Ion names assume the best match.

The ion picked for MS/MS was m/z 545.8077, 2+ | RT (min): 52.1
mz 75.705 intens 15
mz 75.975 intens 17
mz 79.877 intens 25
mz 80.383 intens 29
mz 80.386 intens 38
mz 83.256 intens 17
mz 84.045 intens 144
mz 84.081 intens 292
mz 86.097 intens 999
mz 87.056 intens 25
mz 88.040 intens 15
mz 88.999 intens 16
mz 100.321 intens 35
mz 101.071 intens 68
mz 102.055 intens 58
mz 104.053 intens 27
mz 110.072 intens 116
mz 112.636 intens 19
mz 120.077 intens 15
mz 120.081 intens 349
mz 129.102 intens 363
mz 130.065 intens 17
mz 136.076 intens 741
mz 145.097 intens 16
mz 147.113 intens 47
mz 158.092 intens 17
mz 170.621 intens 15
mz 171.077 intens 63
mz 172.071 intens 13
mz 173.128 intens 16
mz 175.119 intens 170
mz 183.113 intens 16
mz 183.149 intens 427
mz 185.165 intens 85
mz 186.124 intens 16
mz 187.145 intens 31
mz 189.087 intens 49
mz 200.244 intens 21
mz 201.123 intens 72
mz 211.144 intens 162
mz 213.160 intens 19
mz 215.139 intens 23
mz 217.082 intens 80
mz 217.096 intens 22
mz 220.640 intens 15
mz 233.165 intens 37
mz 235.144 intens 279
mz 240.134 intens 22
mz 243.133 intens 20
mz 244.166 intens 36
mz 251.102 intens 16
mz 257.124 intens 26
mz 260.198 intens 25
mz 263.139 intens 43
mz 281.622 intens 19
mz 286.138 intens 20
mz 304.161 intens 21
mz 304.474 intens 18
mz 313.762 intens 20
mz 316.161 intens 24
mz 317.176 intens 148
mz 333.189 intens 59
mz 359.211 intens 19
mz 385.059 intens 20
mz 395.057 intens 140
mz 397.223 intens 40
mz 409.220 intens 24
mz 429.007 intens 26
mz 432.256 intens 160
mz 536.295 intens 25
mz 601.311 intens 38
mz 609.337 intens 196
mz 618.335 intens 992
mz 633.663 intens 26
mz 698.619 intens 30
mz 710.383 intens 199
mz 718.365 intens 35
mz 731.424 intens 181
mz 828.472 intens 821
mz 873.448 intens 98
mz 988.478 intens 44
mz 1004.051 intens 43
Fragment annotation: y1 +R = 175.119 | y3 +GT = 333.189 | y4 +V = 432.256 | y5 +W = 618.335 | y6 +I = 731.424 | y7 +P = 828.472 | b2 +YV = 263.139 | y1-NH3 = 158.092 | y3-NH3 = 316.161 | y5-NH3 = 601.311 | a2 = 235.144 | PI-CO internal = 183.149 | PI internal = 211.144 | PIW internal = 397.223 | Imm-L/I = 86.097 | Imm-Y = 136.076
Candidate: YVPIWVGTR
Match probability: 0.99
Close rivals: none in contention
Elemental formula: C53H79N13O12
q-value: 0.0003
Protein: BOS complex subunit TMEM147 (G4V9J3)
Residues: 113-121
Species: Schistosoma mansoni
Measured neutral mass: 1089.601 Da
Probably mixed in: TDYTSLFSR/2 at m/z 545.27, with b2 = 217.082 | y3 = 409.220 | y5 = 609.337 | y6 = 710.383 | y7 = 873.448 | y8 = 988.478

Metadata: The sample was prepared from Schistosoma mansoni. Conditions of this sample: material: esophageal fragment; time: adult, 45 days after mouse infection. The enzyme used for digestion was trypsin.